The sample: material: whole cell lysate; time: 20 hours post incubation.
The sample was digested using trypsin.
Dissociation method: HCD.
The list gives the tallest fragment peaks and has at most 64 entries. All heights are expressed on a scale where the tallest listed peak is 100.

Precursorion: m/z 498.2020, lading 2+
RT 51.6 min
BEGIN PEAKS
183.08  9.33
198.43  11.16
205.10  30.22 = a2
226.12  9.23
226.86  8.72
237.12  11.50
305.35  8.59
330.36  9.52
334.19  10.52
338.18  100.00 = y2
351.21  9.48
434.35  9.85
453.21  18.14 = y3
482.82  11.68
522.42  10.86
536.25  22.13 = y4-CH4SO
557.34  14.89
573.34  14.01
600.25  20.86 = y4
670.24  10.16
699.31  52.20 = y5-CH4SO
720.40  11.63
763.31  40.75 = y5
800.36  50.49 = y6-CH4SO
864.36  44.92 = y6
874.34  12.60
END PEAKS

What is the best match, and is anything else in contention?
MTYM[Oxidation]DYR
Match confidence: almost certain

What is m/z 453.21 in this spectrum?
m/z 453.21 is y3: the last 3 residues (DYR), charge 1+.